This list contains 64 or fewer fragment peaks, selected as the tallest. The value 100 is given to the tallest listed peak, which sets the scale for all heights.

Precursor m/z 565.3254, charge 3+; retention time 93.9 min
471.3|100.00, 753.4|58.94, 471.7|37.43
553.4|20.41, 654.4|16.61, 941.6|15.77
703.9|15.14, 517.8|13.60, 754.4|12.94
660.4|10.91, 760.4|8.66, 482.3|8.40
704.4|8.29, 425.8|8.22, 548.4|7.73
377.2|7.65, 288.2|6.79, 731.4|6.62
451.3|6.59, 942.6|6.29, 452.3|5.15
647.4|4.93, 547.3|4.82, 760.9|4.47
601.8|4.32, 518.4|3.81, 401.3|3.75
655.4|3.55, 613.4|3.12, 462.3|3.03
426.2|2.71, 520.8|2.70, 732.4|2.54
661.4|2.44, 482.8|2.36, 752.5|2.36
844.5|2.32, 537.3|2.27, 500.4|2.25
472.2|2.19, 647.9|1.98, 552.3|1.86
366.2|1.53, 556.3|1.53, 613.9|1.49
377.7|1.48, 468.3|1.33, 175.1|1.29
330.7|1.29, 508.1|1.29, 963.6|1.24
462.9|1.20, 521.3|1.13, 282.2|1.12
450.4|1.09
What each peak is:
- y1, 175.1
- y2, 288.2
- y3, 401.3
- b5^2, 425.8
- b1, 468.3
- y8^2, 471.3
- b6^2 or y4-H2O, 482.3
- y4, 500.4
- b7^2, 517.8
- y9^2, 520.8
- b9^2, 647.4
- b3, 654.4
- b3 M+1, 655.4
- y5, 660.4
- y5 M+1, 661.4
- b10^2, 703.9
- y6, 731.4
- y6 M+1, 732.4
- b4, 753.4
- b4 M+1, 754.4
- b11^2, 760.4
- y7, 844.5
- y8, 941.6
- y8 M+1, 942.6
- b6, 963.6
Proposed peptide: (tmtpro)-YGEVPLAC(cam)VILR
Confidence: near certain, 99%
Chemical formula: C71[13C]7H129N17[15N]2O20S
Monoisotopic mass: 1692.9558 Da
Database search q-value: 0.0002
Source protein: Acetoacetyl-CoA synthetase / Long-chain-fatty-acid--CoA ligase (KY5_6528, A0A291QJ60)
Residues: 483-494
Neutral mass: 1692.954 Da
Order not fixed by the main ion series: G2-E3

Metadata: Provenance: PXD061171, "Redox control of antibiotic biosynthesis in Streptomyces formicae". The sample derives from Streptomyces formicae. Sample details: material: whole-cell biomass; medium: SFM agar; time: 5 days growth. Protease used: trypsin. Precursors were fragmented using CID; instrument: Orbitrap Eclipse. Fragment m/z values are accurate only to about 0.5.